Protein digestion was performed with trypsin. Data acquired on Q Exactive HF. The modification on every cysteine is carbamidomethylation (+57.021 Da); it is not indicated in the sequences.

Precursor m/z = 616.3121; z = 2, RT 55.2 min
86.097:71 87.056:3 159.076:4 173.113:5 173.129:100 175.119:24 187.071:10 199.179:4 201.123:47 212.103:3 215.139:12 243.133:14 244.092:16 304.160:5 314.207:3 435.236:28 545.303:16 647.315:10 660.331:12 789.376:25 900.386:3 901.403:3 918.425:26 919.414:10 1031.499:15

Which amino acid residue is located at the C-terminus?
Arginine, written R.

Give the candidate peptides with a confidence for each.
  SLLEEDQLER, confident, 99%

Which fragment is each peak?
86.097: Imm-L/I
173.129: a2
175.119: y1
201.123: b2
215.139: int. LE-CO
243.133: int. LE
244.092: int. DQ
304.160: y2
314.207: b3
545.303: y4
660.331: y5
789.376: y6
1031.499: y8

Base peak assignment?
At m/z 173.129 the ion is a2, which denotes the first 2 residues (SL), charge 1+, minus CO.

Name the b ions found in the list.
b2 and b3.

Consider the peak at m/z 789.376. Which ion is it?
The peak at m/z 789.376 is y6: the last 6 residues (EDQLER), charge 1+.